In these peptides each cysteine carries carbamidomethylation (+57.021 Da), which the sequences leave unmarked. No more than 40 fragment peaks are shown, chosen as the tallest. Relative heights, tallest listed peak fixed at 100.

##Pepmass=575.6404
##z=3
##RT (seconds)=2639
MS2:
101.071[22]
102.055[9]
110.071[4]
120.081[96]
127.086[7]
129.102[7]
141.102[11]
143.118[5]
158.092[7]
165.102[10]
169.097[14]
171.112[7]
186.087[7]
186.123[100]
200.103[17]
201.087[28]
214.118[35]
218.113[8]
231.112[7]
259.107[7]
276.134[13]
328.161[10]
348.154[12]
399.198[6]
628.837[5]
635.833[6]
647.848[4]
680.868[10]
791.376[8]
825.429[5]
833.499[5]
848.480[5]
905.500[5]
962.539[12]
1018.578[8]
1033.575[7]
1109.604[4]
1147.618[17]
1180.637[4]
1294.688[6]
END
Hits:
1. NVNAGGHKLGLGLEFQA (0.90)
Molecular formula: C76H121N23O23
Monoisotopic mass: 1723.9006 Da
Explained intensity: 71%
From protein: Non-selective voltage-gated ion channel VDAC1 (VDAC1, P21796)
Taxon: Homo sapiens
Residues whose order the peaks leave open: N1-V2, G5-E14, Q16-A17
Identified fragments:
101.071 → Q immonium
102.055 → E immonium
110.071 → H immonium
120.081 → F immonium
143.118 → internal-LG-CO
158.092 → internal-NA-CO
171.112 → internal-LG
186.087 → internal-NA
186.123 → a2
200.103 → y2-H2O
201.087 → y2-NH3
214.118 → b2
218.113 → y2
276.134 → internal-FQ
328.161 → b3
348.154 → y3-NH3
399.198 → b4
680.868 → b14++

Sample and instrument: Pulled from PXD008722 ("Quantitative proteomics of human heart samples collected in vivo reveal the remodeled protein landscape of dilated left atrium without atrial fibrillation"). Material from Homo sapiens was analysed. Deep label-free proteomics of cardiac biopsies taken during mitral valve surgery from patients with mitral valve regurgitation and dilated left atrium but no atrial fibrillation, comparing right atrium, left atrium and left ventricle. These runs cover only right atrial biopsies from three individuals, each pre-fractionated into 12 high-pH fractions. Experimental condition: material: right atrium biopsy; clinical group: mitral valve regurgitation; fraction: 12. Protein digestion was performed with trypsin. For these measurements the instrument was Q Exactive and fragmentation was done by HCD.